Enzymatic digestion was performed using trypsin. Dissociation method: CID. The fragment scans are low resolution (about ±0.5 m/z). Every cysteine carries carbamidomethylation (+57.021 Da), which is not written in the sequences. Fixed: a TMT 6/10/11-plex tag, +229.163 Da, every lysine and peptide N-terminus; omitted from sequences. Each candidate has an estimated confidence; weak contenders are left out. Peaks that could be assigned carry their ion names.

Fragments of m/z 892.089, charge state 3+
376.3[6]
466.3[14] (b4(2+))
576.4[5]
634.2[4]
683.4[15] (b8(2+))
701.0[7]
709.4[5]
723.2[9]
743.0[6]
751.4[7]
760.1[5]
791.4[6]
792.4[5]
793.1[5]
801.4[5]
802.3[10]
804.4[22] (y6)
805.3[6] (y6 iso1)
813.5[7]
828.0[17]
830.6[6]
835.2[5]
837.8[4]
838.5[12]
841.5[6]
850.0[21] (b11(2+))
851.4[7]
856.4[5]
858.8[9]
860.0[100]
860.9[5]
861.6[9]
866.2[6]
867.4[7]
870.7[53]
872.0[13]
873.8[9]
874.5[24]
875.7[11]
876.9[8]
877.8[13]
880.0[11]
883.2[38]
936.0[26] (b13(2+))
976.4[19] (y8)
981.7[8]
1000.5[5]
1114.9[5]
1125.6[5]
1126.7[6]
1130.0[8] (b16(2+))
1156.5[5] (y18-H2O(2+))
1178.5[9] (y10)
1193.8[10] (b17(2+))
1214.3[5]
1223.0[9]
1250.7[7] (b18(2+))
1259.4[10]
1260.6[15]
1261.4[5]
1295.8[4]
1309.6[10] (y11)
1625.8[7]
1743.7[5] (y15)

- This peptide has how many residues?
  19 residues.

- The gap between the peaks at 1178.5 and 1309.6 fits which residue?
  The difference is 131.1, which corresponds to methionine (M), residue mass 131.0.

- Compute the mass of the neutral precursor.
  2673.245 Da, the result of (m/z minus 1.00728) times 3.

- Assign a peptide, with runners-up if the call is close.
  DNKDTFGEMSDGDMQEQLR (very strong)

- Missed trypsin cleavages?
  1, on the C-terminal side of K3.

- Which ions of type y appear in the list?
  y6, y8, y10, y11 and y15.

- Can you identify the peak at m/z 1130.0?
  The peak at m/z 1130.0 comes from b16(2+), that is, the first 16 residues (DNKDTFGEMSDGDMQE), charge 2+.

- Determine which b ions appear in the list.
  b4, b8, b11, b13, b16, b17 and b18.